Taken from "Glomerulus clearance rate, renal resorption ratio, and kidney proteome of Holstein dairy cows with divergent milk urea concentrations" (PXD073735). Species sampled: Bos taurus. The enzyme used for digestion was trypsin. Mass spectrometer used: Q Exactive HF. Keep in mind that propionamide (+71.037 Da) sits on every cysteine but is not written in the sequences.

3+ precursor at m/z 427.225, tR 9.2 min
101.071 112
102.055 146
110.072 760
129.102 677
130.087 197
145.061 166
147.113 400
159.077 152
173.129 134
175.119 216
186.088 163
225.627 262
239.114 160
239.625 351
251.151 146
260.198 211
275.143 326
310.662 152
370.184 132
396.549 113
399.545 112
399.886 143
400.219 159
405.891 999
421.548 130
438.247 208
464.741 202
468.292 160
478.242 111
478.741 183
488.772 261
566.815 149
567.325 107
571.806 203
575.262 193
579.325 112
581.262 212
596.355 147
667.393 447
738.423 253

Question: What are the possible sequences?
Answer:
1. M(ox)GVTHAAQAHLK (confident, 99%)

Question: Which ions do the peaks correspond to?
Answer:
precursor-CH4SO(3+): 405.89
H immonium: 110.07
y1-H2O: 129.10
y6: 667.39
y1: 147.11
y9(2+): 488.77
y7: 738.42
y2: 260.20
y8(2+): 438.25
y1-NH3: 130.09
y4: 468.29
y11(2+): 566.82
y5: 596.36
precursor-NH3(3+): 421.55
y5-NH3: 579.33
Q immonium: 101.07
b5-CH4SO: 478.24

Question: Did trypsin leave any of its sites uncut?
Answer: None were missed.

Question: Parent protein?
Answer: Sarcosine dehydrogenase (SARDH, E1BB28), residues 894 to 905.

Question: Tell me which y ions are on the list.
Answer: y1, y2, y4, y5, y6, y7, y8, y9 and y11.

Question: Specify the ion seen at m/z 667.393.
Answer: Identity of m/z 667.393: y6 - the last 6 residues (AQAHLK), charge 1+.